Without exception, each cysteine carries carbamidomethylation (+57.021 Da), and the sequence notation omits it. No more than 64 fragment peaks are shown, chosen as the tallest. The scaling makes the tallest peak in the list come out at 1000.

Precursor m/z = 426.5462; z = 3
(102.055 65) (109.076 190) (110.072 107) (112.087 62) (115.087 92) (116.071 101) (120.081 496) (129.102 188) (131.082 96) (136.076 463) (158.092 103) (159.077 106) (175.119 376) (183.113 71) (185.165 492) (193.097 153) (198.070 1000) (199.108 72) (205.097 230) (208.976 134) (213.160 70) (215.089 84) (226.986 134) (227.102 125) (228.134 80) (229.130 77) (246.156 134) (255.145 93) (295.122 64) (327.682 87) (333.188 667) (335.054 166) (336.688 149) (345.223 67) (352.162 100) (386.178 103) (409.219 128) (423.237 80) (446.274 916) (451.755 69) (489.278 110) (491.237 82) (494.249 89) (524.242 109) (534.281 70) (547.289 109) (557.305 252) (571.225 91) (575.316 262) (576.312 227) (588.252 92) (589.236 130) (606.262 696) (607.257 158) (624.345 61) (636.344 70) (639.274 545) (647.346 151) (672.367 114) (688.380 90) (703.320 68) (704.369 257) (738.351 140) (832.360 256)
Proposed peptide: GYRNDPELSAR 99%
Modified residues: none; Chemical formula: C53H84N18O19; Share of listed intensity explained: 48%; Cleavages seen: 7 of 10; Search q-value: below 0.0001; Protein match: Pyochelin synthetase PchE (pchE, G3XCV2); Protein positions: 902-912; Residues whose order the peaks leave open: G1-N4
Peaks accounted for: 102.055 (imm E), 112.087 (imm R-NH3), 131.082 (int SA-CO), 136.076 (imm Y), 158.092 (y1-NH3), 159.077 (int SA), 175.119 (y1), 193.097 (a2), 199.108 (int PE-CO), 227.102 (int PE), 229.130 (y2-NH3), 246.156 (y2), 295.122 (b5-NH3(2+)), 327.682 (y6-H2O(2+)), 333.188 (y3), 336.688 (y6(2+)), 352.162 (b6(2+)), 386.178 (int RND), 446.274 (y4), 491.237 (b4), 557.305 (y5-H2O), 575.316 (y5), 588.252 (b5-H2O), 589.236 (b5-NH3), 606.262 (b5), 672.367 (y6), 703.320 (b6), 832.360 (b7)

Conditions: Sample species: Pseudomonas aeruginosa PAO1. Conditions of this sample: strain: PAO1; material: cell lysate; medium: iron-starvation medium. Enzyme used for proteolysis: trypsin. Mass spectrometer: Q Exactive.